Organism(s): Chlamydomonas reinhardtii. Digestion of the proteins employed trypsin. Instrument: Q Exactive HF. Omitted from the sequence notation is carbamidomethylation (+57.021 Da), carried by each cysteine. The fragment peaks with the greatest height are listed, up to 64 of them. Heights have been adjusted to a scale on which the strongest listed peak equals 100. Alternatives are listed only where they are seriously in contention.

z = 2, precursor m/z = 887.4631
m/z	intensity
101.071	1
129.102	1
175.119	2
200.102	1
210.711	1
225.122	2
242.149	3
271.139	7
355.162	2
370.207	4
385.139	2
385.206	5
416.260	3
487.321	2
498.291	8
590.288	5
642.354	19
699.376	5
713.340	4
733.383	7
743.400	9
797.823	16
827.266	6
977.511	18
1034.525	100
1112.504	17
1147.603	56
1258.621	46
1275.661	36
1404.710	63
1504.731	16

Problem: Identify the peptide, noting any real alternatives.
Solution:
* AAQVEQLGSFTPEQLR	99%

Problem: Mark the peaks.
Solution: 101.071: imm. Q | 175.119: y1 | 200.102: int(AQ) | 242.149: int(QL) | 271.139: b3 | 355.162: int(PEQ) | 370.207: b4 | 416.260: y3 | 642.354: y5 | 743.400: y6 | 977.511: y8 | 1034.525: y9 | 1147.603: y10 | 1258.621: y11-17 | 1275.661: y11 | 1404.710: y12

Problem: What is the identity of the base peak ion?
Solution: The peak at m/z 1034.525 comes from y9, that is, the last 9 residues (GSFTPEQLR), charge 1+.